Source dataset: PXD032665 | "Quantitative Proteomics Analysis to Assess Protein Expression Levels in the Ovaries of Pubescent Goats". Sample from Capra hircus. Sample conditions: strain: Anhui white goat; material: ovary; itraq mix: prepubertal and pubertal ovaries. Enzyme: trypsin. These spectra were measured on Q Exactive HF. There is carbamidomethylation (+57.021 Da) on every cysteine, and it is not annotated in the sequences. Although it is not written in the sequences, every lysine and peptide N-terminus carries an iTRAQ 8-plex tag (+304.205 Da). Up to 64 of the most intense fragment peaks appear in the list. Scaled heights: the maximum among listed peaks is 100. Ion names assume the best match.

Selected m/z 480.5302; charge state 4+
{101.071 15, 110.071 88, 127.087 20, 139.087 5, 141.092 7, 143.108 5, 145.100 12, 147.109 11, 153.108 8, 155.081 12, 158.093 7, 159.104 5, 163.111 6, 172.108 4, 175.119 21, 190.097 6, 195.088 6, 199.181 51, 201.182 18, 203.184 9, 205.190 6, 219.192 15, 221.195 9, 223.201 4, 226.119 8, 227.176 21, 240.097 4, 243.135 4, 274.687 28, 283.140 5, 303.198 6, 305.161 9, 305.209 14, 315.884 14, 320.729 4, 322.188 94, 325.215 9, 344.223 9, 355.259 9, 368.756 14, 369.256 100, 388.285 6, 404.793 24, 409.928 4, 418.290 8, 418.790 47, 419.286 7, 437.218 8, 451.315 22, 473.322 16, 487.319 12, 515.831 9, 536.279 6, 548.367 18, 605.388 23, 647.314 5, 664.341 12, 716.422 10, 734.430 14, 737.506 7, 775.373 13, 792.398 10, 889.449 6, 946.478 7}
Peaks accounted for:
175.119	y1 +R
322.188	y2 +F
437.218	y3 +D
536.279	y4 +V
664.341	y5 +Q
792.398	y6 +Q
889.449	y7 +P
946.478	y8 +G
737.506	b1 +K
369.256	b1(2+)
418.790	b2(2+) +V
487.319	b3(2+) +H
325.215	b3(3+)
515.831	b4(2+) +G
344.223	b4(3+)
158.093	y1-NH3
305.161	y2-NH3
647.314	y5-NH3
775.373	y6-NH3
127.087	internal GP-CO
155.081	internal GP
195.088	internal HG
226.119	internal PQ
283.140	internal GPQ
101.071	Q immonium
110.071	H immonium
305.209	whole tag
Proposed peptide: KVHGPQQVDFR [99%]
Calculated mass: 1918.0998 Da
Error: -4.2 ppm
Neutral mass: 1918.092 Da
Order not shown by the fragments: none